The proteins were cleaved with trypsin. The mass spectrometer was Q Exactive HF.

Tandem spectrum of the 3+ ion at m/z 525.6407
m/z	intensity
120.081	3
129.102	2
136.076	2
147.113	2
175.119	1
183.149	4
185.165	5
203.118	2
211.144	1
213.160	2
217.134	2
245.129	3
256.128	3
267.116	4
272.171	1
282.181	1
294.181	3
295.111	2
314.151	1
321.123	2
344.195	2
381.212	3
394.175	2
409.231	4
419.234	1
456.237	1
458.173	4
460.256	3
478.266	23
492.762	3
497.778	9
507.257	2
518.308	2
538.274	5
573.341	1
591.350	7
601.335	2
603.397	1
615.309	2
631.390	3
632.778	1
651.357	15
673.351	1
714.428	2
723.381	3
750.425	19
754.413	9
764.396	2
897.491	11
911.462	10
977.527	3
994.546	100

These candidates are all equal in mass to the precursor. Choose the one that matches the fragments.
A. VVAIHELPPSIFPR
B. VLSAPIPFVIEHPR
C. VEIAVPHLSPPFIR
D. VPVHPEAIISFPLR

B

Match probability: 99%
Fragment assignments:
- 175.119: y1+
- 272.171: y2+
- 409.231: y3+
- 538.274: y4+
- 651.357: y5+
- 750.425: y6+
- 897.491: y7+
- 994.546: y8+
- 497.778: y8++
- 213.160: b2+
- 977.527: y8-NH3+
- 282.181: b3-H2O+
- 185.165: a2+
- 183.149: internal PI-CO
- 211.144: internal PI
- 217.134: internal PF-CO
- 245.129: internal PF
- 256.128: internal SAP
- 344.195: internal PFV
- 723.381: internal PFVIEH
- 120.081: immonium F